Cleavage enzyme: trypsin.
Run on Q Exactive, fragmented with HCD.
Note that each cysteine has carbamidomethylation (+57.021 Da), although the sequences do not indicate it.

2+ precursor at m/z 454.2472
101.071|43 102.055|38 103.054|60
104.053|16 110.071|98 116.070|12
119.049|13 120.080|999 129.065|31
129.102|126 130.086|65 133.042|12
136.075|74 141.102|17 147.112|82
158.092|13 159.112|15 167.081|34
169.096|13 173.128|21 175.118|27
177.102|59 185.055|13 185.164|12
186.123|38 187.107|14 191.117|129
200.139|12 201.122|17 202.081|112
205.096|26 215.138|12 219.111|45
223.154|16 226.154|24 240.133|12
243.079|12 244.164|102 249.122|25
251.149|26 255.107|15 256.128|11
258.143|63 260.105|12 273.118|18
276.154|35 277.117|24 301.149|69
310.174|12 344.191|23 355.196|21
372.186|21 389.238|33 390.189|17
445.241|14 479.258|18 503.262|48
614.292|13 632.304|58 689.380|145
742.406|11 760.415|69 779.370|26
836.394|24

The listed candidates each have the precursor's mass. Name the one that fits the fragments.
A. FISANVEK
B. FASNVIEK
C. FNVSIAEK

B
Matched b and y ions by option: 3 for A, 6 for B and 3 for C.

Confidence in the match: 98%
Peak identities: 120.08 Imm-F | 689.38 y(6) | 191.12 a(2) | 129.10 y(1)-18 | 202.08 SN internal | 147.11 y(1) | 301.15 SNV internal | 760.42 y(7) | 130.09 y(1)-17 | 258.14 y(2)-18 | 219.11 b(2) | 102.06 Imm-E | 276.15 y(2) | 389.24 y(3) | 372.19 ASNV internal | 273.12 ASN internal | 255.11 ASN-18 internal | 445.24 precursor-18^2+ | 742.41 y(7)-18